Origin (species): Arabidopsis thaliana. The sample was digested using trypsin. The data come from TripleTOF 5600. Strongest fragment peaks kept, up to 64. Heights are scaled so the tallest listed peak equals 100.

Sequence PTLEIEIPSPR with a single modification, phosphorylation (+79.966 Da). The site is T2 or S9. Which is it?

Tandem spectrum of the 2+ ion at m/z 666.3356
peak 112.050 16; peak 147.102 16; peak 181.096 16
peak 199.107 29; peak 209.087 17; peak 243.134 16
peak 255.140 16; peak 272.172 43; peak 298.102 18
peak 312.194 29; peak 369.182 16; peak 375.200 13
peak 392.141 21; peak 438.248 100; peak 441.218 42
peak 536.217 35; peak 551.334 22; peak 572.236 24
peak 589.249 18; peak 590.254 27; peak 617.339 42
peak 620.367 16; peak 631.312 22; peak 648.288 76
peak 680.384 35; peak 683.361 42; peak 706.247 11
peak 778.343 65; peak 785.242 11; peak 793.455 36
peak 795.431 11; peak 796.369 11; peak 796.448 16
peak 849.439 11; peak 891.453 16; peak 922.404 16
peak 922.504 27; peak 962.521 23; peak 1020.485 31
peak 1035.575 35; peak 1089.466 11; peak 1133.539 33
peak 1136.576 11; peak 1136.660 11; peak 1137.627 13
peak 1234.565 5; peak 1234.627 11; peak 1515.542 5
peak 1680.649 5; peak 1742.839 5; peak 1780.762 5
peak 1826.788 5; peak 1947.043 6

The location is S9: PTLEIEIPS(ph)PR. The ions y_4 at 536.217, b_6 at 683.361 and y_6 at 778.343 fit S9 and not T2.

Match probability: 99%
Fragment assignments: b_2-H2O at 181.096, b_2 at 199.107, int LE at 243.134, y_2 at 272.172, b_3 at 312.194, y_4-H3PO4 at 438.248, y_4 at 536.217, y_5-H3PO4 at 551.334, precursor-H3PO4^2+ at 617.339, y_6-H3PO4 at 680.384, b_6 at 683.361, y_6 at 778.343, y_7-H3PO4 at 793.455, b_7 at 796.448, y_8-H3PO4 at 922.504, b_9-H3PO4 at 962.521, y_8 at 1020.485, y_9-H3PO4 at 1035.575, y_9 at 1133.539, y_10 at 1234.627